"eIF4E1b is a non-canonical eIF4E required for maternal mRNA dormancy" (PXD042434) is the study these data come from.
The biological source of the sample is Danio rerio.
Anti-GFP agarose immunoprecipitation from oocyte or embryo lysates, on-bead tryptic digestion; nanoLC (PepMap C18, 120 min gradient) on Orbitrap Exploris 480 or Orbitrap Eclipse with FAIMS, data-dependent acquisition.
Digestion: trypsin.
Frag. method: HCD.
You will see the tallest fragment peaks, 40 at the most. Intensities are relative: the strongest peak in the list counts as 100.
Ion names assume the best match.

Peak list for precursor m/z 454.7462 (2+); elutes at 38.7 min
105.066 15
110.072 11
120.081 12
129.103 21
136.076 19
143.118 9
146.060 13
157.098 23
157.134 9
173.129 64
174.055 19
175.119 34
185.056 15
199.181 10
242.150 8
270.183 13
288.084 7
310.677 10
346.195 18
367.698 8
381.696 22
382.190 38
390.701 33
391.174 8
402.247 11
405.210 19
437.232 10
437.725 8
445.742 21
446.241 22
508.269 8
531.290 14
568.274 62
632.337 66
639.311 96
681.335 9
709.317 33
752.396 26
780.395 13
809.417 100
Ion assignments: y1 +R at 175.119, y3 +TE at 405.210, y4 +Y at 568.274, y5 +A at 639.311, y6 +L at 752.396, y7 +G at 809.417, b2 +VG at 157.098, b3 +L at 270.183, y6-H2O++ at 367.698, a2 at 129.103, precursor-H2O++ at 445.742, internal GLA at 242.150, imm(Y) at 136.076, precursor-H2O++ isotope at 446.241
Putative peptide: VGLAYTER (0.99)
Calculated mass: 907.4763 Da | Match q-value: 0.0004 | Neutral mass: 907.478 Da | Specificity: one end was not made by the enzyme